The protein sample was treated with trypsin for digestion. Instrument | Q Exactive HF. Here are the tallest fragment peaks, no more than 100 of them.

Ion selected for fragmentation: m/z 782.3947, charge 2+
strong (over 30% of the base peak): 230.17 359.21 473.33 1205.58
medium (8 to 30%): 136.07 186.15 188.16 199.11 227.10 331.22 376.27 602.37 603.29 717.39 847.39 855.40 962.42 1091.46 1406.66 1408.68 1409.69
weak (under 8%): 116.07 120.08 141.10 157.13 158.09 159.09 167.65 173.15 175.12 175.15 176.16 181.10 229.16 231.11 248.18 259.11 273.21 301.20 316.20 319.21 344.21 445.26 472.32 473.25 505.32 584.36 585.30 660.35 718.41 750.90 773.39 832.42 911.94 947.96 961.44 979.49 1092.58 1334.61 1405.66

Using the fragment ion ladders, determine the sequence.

Since the precursor at m/z 782.3947 has charge 2+, its neutral mass is 1562.775 Da.

y-ion ladder, read starting at the C-terminus, from H2O plus a proton (19.018):
y1 376.27: +357.25 = K(+229.16)
y2 473.33: +97.06 = P
y3 602.37: +129.04 = E
y4 717.39: +115.02 = D
y5 832.42: +115.03 = D
y6 979.49: +147.07 = F
y8 1205.58: +226.09 = possibly E + P (order not shown)
What remains between the final y ion and the whole peptide (MH+)? 358.20 = E with the terminal +229.16

b series from the N-terminal end, starting value H+ (1.007):
b1 359.21: +358.20 = E with the terminal +229.16
b3 585.30: +226.09 = possibly E + P (order not shown)
b5 847.39: +262.09 = possibly C(+45.99) + L/I, or D + F, or M + M (order not shown)
b6 962.42: +115.03 = D
b7 1091.46: +129.04 = E
Delta (MH+ - H2O - last b): 454.31 = possibly K(+229.16) + P (order not shown)

Reading, N- to C-terminus: [+229.1629]-E{226.09}FDDEPK[+229.1629] (unresolved stretches are given as masses).

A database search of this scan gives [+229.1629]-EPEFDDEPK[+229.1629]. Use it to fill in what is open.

PE weighs 226.095, for the gap of 226.09.
Peptide mass: 1562.787 Da (calculated).

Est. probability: 0.99
Annotated peaks:
imm. F: 120.08
internal PE-CO: 199.11
internal PE: 227.10
cleaved tag: 230.17
a1: 331.22
b1: 359.21
y1: 376.27
y2: 473.33
y3-H2O: 584.36
b3: 585.30
y3: 602.37
y8^2: 603.29
y4: 717.39
precursor-H2O^2: 773.39
y5: 832.42
b5: 847.39
b6: 962.42
y6: 979.49
b7: 1091.46
y8: 1205.58